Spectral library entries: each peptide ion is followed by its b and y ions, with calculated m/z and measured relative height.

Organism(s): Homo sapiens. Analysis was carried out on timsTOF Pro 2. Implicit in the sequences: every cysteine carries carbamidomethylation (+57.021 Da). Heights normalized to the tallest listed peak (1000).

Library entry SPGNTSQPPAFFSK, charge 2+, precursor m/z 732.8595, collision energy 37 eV
(234.145, 485) y2
(356.156, 451) b4
(381.213, 529) y3
(457.204, 559) b5
(528.282, 359) y4
(672.295, 444) b7
(696.372, 190) y6
(793.424, 1000) y7
(921.483, 136) y8
(937.437, 302) b10
(1008.515, 132) y9
(1084.506, 241) b11
(1109.563, 346) y10
(1231.574, 342) b12
(1280.627, 139) y12

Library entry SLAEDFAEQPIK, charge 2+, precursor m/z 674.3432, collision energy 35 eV
(272.160, 269) b3
(357.250, 353) y3
(485.308, 1000) y4
(516.230, 347) b5
(614.351, 373) y5
(663.298, 232) b6
(685.388, 570) y6
(734.336, 209) b7
(832.456, 390) y7
(947.483, 160) y8
(1076.526, 358) y9
(1147.563, 653) y10

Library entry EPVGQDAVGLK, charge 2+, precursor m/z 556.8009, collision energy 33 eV
(227.103, 303) b2
(317.218, 229) y3
(416.287, 1000) y4
(487.324, 864) y5
(602.351, 637) y6
(697.315, 255) b7
(730.409, 314) y7
(787.431, 782) y8
(886.499, 635) y9
(983.552, 819) y10

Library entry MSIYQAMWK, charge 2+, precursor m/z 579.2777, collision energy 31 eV
(332.164, 1000) b3
(333.192, 502) y2
(464.233, 630) y3
(495.227, 485) b4
(535.270, 767) y4
(623.286, 423) b5
(663.328, 811) y5
(694.323, 524) b6
(826.392, 908) y6
(939.476, 639) y7
(1026.508, 440) y8

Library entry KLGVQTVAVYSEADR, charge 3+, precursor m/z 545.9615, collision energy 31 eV
(242.186, 34) b2
(263.671, 39) b5++
(290.146, 19) y2
(299.208, 18) b3
(314.195, 44) b6++
(361.183, 88) y3
(363.729, 42) b7++
(370.664, 65) y6++
(398.276, 37) b4
(399.248, 51) b8++
(420.198, 35) y7++
(448.782, 39) b9++
(490.226, 323) y4
(505.251, 12) y9++
(526.335, 227) b5
(573.830, 44) b11++
(577.258, 1000) y5
(627.382, 503) b6
(726.451, 188) b7
(731.383, 13) b14++
(740.321, 998) y6
(797.488, 511) b8
(839.389, 318) y7
(896.556, 191) b9
(910.427, 276) y8
(1009.495, 53) y9
(1059.620, 29) b10
(1110.543, 24) y10
(1146.652, 15) b11
(1238.601, 23) y11

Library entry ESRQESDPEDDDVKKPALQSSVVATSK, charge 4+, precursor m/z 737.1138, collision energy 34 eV
(505.298, 868) y5
(529.723, 644) b9++
(604.366, 1000) y6
(691.398, 292) y7
(717.316, 667) b6
(722.430, 685) y14++
(751.797, 603) b13++
(771.964, 644) y15++
(778.430, 625) y8
(829.478, 571) y16++
(832.343, 763) b7
(886.991, 128) y17++
(906.489, 708) y9
(944.505, 475) y18++
(1009.026, 260) y19++
(1020.479, 822) b18++
(1173.465, 744) b10
(1187.663, 365) y12

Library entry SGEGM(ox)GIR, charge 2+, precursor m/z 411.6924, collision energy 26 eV
(345.224, 626) y3
(492.260, 667) y4
(549.281, 1000) y5
(678.324, 798) y6
(735.345, 858) y7

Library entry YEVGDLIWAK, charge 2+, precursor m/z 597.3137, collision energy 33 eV
(293.113, 556) b2
(392.182, 495) b3
(404.229, 509) y3
(517.313, 309) y4
(564.230, 356) b5
(630.397, 338) y5
(745.424, 342) y6
(790.398, 498) b7
(802.446, 793) y7
(901.514, 1000) y8
(1030.557, 716) y9

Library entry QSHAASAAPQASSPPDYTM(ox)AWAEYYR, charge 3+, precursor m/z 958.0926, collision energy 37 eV
(338.182, 497) y2
(475.228, 1000) b10++
(495.231, 530) b5
(501.246, 622) y3
(510.746, 849) b11++
(553.242, 567) y8++
(630.288, 789) y4
(653.300, 935) b7
(724.337, 648) b8
(839.864, 935) y13++
(887.405, 465) y6
(958.442, 178) y7
(1086.476, 616) b21++
(1194.550, 427) b13
(1581.668, 400) y12

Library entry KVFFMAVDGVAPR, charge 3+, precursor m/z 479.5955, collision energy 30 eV
(272.172, 187) y2
(327.178, 285) b5++
(343.209, 485) y3
(375.239, 62) b3
(442.277, 897) y4
(458.239, 258) y9++
(499.299, 1000) y5
(522.307, 377) b4
(614.326, 821) y6
(653.348, 518) b5
(713.394, 420) y7
(724.385, 466) b6
(784.431, 336) y8
(823.453, 260) b7
(915.472, 295) y9
(995.502, 95) b9

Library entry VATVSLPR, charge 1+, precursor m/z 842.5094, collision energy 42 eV
(272.160, 1000) b3
(272.172, 842) y2
(458.261, 672) b5
(472.288, 275) y4
(571.356, 918) y5

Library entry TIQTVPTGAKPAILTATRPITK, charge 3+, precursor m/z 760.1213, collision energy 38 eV
(343.198, 1000) b3
(444.245, 471) b4
(444.269, 497) y8++
(641.398, 962) y12++
(715.446, 605) y6
(741.414, 185) b7
(786.483, 860) y7
(868.525, 561) y17++
(1032.612, 586) y20++
(1281.789, 732) y12

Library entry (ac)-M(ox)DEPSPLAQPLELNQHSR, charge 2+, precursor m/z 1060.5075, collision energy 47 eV
(262.151, 230) y2
(305.080, 334) b2
(399.210, 451) y3
(434.123, 217) b3
(527.268, 380) y4
(531.176, 426) b4
(618.208, 517) b5
(641.311, 378) y5
(715.260, 146) b6
(754.395, 272) y6
(828.344, 451) b7
(883.438, 213) y7
(899.382, 210) b8
(996.522, 107) y8
(1027.440, 234) b9
(1093.575, 1000) y9
(1221.633, 244) y10
(1292.671, 222) y11
(1405.755, 126) y12
(1502.807, 43) y13
(1589.839, 225) y14
(1686.892, 85) y15

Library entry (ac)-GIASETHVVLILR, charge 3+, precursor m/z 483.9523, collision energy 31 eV
(288.203, 522) y2
(369.674, 502) b7++
(401.287, 1000) y3
(419.209, 263) b8++
(514.371, 516) y4
(613.440, 513) y5
(712.508, 122) y6
(738.342, 193) b7
(837.410, 172) b8
(936.479, 82) b9